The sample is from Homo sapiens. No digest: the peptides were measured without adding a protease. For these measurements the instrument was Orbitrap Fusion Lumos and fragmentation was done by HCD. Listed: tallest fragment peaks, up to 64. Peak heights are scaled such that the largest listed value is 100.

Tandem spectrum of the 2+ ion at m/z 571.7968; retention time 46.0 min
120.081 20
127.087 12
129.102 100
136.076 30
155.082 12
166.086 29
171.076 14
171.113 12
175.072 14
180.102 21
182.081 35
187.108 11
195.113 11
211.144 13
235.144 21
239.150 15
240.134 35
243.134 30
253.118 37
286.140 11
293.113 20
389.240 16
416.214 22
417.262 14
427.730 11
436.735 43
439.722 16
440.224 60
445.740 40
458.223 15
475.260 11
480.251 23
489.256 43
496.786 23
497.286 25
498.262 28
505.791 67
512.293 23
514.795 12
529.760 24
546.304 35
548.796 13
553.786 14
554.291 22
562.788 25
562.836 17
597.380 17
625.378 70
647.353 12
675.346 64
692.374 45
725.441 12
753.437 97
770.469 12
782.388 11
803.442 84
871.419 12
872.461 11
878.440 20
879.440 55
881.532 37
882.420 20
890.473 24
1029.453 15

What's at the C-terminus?
F, that is, phenylalanine.

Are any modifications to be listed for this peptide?
None to report.

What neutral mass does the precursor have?
It comes to 1141.579 Da, via (m/z − 1.00728) × 2.

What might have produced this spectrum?
1) RFIEEKSSF | 99%

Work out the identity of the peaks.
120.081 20 imm F
127.087 12 ?
129.102 100 ?
136.076 30 ?
155.082 12 ?
166.086 29 y1
171.076 14 ?
171.113 12 ?
175.072 14 ?
180.102 21 ?
182.081 35 ?
187.108 11 ?
195.113 11 ?
211.144 13 ?
235.144 21 ?
239.150 15 ?
240.134 35 ?
243.134 30 ?
253.118 37 y2
286.140 11 ?
293.113 20 ?
389.240 16 ?
416.214 22 ?
417.262 14 b3
427.730 11 ?
436.735 43 b7-H2O++
439.722 16 ?
440.224 60 ?
445.740 40 b7++
458.223 15 ?
475.260 11 ?
480.251 23 b8-H2O++
489.256 43 b8++
496.786 23 ?
497.286 25 ?
498.262 28 ?
505.791 67 ?
512.293 23 ?
514.795 12 ?
529.760 24 ?
546.304 35 b4
548.796 13 ?
553.786 14 ?
554.291 22 ?
562.788 25 precursor-H2O++
562.836 17 ?
597.380 17 ?
625.378 70 ?
647.353 12 a5
675.346 64 b5
692.374 45 ?
725.441 12 ?
753.437 97 ?
770.469 12 ?
782.388 11 ?
803.442 84 b6
871.419 12 ?
872.461 11 b7-H2O
878.440 20 ?
879.440 55 ?
881.532 37 ?
882.420 20 ?
890.473 24 b7
1029.453 15 ?

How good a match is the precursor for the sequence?
The calculated value is m/z 571.7957, and the resulting error is +2.0 ppm.

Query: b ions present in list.
b3, b4, b5, b6, b7 and b8.

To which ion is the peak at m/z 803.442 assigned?
m/z 803.442 is assigned as b6, that is, the first 6 residues (RFIEEK), charge 1+.